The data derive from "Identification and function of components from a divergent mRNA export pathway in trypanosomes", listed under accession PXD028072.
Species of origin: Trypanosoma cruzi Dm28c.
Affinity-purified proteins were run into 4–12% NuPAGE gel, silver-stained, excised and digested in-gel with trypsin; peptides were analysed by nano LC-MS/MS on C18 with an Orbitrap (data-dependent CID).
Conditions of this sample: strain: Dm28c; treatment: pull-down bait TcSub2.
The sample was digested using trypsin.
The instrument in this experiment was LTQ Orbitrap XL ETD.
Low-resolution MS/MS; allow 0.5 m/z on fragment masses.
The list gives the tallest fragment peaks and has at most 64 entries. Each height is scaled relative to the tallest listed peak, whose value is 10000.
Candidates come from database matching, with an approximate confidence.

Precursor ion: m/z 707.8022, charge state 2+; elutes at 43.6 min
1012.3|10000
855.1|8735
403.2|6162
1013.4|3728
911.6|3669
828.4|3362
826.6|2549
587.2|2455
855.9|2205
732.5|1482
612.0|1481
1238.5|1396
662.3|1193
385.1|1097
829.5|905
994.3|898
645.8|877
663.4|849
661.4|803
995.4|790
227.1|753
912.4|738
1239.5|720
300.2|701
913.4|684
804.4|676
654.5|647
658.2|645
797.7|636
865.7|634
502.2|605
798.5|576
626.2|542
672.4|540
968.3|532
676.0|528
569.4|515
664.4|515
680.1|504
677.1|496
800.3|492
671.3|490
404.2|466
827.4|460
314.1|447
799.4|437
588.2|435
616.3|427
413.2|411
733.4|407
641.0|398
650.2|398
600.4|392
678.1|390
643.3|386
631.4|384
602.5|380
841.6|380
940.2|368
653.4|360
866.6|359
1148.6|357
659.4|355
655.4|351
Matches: {"LDADGDPDNVPESA": 0.90}
Modified residues: none; Molecular formula: C57H87N15O27; Mass error: +0.2 ppm; Intensity explained: 45%; Cleavages seen: 6 of 13; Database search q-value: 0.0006; Neutral mass: 1413.590 Da
What each peak is: y_4+ 403.2, y_5+ 502.2, y_6+ 616.3, y_8+ 828.4, b_3+ 300.2, b_6+ 587.2, b_9+ 913.4, b_10+ 1012.3, b_12+ 1238.5, y_4-H2O+ 385.1, b_6-H2O+ 569.4, b_10-H2O+ 994.3, y_4+ isotope 404.2, b_6+ isotope 588.2, y_8+ isotope 829.5, b_10+ isotope 1013.4, b_12+ isotope 1239.5